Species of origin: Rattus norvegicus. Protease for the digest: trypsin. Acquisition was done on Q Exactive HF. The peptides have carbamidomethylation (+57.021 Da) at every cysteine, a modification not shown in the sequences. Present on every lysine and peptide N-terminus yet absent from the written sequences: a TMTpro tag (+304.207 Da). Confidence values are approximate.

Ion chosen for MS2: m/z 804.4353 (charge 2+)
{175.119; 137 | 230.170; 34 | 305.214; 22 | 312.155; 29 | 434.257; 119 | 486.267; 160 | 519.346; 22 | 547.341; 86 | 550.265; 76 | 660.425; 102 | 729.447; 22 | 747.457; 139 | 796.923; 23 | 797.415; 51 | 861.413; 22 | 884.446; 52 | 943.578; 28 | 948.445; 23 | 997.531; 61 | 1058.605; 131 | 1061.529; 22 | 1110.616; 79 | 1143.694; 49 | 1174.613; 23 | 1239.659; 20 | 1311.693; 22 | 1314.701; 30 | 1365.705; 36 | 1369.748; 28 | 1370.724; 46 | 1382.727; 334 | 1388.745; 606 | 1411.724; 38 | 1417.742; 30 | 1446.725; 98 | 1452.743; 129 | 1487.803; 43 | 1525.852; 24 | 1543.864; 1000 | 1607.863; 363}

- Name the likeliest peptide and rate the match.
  {"EILSPVDIM[+15.9949]DR": "99%"}

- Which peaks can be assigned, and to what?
  * 175.119 = y1
* 550.265 = y4
* 861.413 = y7
* 948.445 = y8
* 1061.529 = y9
* 1174.613 = y10
* 434.257 = b1
* 547.341 = b2
* 660.425 = b3
* 747.457 = b4
* 943.578 = b6
* 1058.605 = b7
* 486.267 = y4-CH4SO
* 797.415 = y7-CH4SO
* 884.446 = y8-CH4SO
* 997.531 = y9-CH4SO
* 1110.616 = y10-CH4SO
* 729.447 = b4-H2O
* 1369.748 = b10-CH4SO
* 519.346 = a2
* 1607.863 = precursor
* 312.155 = int PVD
* 305.214 = intact tag

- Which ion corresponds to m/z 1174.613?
  Identity of m/z 1174.613: y10 - the last 10 residues (ILSPVDIMDR), charge 1+.

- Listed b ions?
  b1, b2, b3, b4, b6 and b7.

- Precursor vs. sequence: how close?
  m/z calculated: 804.4353. Resulting error: 0.0 ppm.

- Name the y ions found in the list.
  y1, y4, y7, y8, y9 and y10.